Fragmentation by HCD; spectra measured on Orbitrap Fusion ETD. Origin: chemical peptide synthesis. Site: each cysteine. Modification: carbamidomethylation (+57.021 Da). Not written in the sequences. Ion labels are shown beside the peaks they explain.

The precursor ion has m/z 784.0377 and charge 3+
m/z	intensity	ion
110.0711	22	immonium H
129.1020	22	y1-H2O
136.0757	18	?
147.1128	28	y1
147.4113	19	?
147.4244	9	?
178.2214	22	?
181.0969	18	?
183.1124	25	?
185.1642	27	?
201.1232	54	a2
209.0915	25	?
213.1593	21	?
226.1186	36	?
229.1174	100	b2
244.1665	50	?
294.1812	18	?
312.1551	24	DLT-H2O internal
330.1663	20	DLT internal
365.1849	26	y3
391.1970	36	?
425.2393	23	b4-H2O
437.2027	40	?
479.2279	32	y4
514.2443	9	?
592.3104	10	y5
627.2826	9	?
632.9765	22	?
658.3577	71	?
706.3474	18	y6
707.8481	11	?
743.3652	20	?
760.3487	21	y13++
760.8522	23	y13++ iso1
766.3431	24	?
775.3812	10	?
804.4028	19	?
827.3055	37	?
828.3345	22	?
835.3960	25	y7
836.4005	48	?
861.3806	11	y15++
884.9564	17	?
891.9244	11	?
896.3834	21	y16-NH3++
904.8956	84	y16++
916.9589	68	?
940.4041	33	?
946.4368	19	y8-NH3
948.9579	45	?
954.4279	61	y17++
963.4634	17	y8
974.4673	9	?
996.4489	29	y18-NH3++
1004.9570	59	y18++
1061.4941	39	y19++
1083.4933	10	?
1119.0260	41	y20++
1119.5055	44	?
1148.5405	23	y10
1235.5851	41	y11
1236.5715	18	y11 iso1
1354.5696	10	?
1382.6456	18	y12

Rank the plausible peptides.
* IDLTVSSDHFSGQQENLNSMK (prob. 0.99)

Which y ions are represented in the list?
y1, y3, y4, y5, y6, y7, y8, y10, y11, y12, y13, y15, y16, y17, y18, y19 and y20.

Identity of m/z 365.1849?
The signal at m/z 365.1849 corresponds to y3, namely the last 3 residues (SMK), charge 1+.